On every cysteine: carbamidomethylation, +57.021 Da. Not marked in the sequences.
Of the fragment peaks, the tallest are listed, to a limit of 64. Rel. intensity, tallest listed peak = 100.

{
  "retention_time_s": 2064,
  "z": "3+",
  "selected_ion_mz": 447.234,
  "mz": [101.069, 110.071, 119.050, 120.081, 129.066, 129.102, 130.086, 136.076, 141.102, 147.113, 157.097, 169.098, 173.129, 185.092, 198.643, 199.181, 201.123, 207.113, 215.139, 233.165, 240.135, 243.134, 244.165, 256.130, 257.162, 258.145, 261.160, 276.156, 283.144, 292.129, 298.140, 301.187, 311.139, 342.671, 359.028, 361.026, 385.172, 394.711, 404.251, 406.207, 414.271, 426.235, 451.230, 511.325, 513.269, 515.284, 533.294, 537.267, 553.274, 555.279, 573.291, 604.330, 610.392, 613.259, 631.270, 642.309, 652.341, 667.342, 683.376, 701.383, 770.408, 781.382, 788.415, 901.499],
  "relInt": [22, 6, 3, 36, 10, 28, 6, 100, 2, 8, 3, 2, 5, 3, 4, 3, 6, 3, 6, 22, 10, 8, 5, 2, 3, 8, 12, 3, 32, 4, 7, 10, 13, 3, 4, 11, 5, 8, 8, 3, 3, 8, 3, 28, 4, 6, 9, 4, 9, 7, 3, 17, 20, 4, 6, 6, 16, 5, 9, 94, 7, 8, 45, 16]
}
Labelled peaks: y1 +K at 147.113, y2 +E at 276.156, y3 +K at 404.251, y4 +E at 533.294, y5 +A at 604.330, y6 +P at 701.383, y7 +S at 788.415, y7^2+ at 394.711, y8 +L at 901.499, b2 +GA at 129.066, b3 +Y at 292.129, y1-18 at 129.102, y1-17 at 130.086, y2-18 at 258.145, y4-18 at 515.284, y6-18 at 683.376, y7-18 at 770.408, a2 at 101.069, int PA-28 at 141.102, int SP-28 at 157.097, int PA at 169.098, int LS-28 at 173.129, int SP at 185.092, int LS at 201.123, int FL-28 at 233.165, int SPA at 256.130, int FL at 261.160, int YF-28 at 283.144, int PAE at 298.140, int YF at 311.139, int SPAE at 385.172, int PAEK at 426.235, int PAEKE at 555.279, immonium F at 120.081, immonium Y at 136.076
Candidates, best first:
#1 GAYFLSPAEKEK, 99%
PTMs: none; Calculated mass: 1338.6820 Da; Bond coverage: 10 of 11; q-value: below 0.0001; Source protein: Aldehyde-alcohol dehydrogenase (adhE, A0A0B7H3C5); Neutral mass: 1338.680 Da

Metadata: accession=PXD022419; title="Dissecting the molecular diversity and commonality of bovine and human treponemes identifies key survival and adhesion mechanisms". Conditions of this sample: organism: Treponema phagedenis; material: cell pellet. Proteins were subjected to digestion with trypsin. The instrument used was Q Exactive.